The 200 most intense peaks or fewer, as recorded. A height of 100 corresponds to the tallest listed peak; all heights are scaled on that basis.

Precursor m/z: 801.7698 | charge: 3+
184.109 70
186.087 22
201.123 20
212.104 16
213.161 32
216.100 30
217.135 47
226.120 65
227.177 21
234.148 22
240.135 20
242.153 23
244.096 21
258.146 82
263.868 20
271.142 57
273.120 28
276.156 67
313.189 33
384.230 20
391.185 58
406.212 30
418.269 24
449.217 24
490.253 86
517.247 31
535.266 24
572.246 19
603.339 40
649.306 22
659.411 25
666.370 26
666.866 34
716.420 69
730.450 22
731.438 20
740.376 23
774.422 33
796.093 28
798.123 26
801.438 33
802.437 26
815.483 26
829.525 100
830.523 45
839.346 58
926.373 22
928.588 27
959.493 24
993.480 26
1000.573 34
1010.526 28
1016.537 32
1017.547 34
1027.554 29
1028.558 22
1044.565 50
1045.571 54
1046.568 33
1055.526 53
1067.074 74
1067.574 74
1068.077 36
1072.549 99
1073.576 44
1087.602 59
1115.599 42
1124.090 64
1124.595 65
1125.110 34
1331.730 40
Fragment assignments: int GQ (186.087), int VL (213.161), int NT (216.100), int LL (227.177), y2-H2O (258.146), b2 (271.142), int SGQ (273.120), y2 (276.156), y3 (391.185), y4 (490.253), int TNYR (535.266), y5 (603.339), b5 (649.306), y12^2 (666.370), y12^2 isotope (666.866), y6 (716.420), parent-NH3^3 (796.093), y7 (815.483), y9 (1000.573), y18^2 (1016.537), a9 (1044.565), a9 isotope (1045.571), a9 2nd isotope (1046.568), b9-NH3 (1055.526), y19^2 (1067.074), y19^2 isotope (1067.574), y19^2 2nd isotope (1068.077), b9 (1072.549), y10 (1087.602), y20-NH3^2 (1115.599), y20^2 (1124.090), y20^2 isotope (1124.595), y12 (1331.730)
Interpretation: [Carbamidomethyl]-VNTNYRPGLPFSGQVLLVDEK
Match confidence: 70%
Competing matches: something else, 30%

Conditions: Taxonomy: Mus musculus. Recorded for this sample: strain: AML12; material: extracellular vesicles from hepatocyte conditioned medium; genotype: wild type; medium: serum-free medium; time: 48 h conditioning; extract: ultracentrifugation EV pellet. Proteins were digested with trypsin. What were the spectra measured on? Q Exactive.